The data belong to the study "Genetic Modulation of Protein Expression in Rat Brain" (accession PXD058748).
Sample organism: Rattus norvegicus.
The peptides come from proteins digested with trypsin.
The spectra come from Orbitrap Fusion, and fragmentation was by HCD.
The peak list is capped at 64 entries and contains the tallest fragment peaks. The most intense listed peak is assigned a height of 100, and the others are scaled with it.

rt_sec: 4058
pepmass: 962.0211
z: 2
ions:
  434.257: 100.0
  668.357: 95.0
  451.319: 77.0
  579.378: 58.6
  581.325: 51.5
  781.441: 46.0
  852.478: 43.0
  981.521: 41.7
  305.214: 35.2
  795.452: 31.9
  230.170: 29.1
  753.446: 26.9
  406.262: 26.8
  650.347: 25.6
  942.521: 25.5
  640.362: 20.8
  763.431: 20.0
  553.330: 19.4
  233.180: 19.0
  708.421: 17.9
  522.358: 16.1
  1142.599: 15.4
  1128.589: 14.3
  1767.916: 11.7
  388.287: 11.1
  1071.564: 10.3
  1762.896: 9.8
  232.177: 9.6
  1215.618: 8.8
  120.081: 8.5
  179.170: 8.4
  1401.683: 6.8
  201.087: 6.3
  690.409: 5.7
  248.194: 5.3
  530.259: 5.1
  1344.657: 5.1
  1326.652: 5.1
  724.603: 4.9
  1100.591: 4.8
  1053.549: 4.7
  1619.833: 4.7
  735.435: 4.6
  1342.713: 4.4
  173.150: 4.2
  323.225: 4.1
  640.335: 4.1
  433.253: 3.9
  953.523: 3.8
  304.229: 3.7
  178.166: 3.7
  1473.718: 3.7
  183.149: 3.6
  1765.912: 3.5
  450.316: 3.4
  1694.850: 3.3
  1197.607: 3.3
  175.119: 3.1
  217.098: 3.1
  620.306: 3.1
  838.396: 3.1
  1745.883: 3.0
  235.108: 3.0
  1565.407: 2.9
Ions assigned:
- 451.32: y1 +K[+304.2071]
- 522.36: y2 +A
- 579.38: y3 +G
- 708.42: y4 +E
- 795.45: y5 +S
- 942.52: y6 +F
- 1071.56: y7 +E
- 1142.60: y8 +A
- 1342.71: y10 +SI
- 434.26: b1 +[+304.2071]-E
- 581.33: b2 +F
- 668.36: b3 +S
- 781.44: b4 +I
- 852.48: b5 +A
- 981.52: b6 +E
- 1128.59: b7 +F
- 1215.62: b8 +S
- 1344.66: b9 +E
- 1401.68: b10 +G
- 690.41: y4-H2O
- 1053.55: y7-H2O
- 650.35: b3-H2O
- 763.43: b4-H2O
- 1197.61: b8-H2O
- 1326.65: b9-H2O
- 406.26: a1
- 553.33: a2
- 640.36: a3
- 753.45: a4
- 953.52: a6
- 1100.59: a7
- 201.09: int. AE
- 217.10: int. FS-H2O
- 235.11: int. FS
- 120.08: imm. F
- 305.21: intact tag
Best hit: [+304.2071]-EFSIAEFSEGAK[+304.2071]
Match confidence: firm, 99%
PTMs: a TMTpro tag on the N-terminus and a TMTpro tag on K12; Calculated mass: 1922.0282 Da; Share of listed intensity explained: 83%; Protein match: m-AAA protease-interacting protein 1, mitochondrial (Maip1, Q6AY04); Location: 138-149; Neutral mass: 1922.028 Da; Residues whose order the peaks leave open: none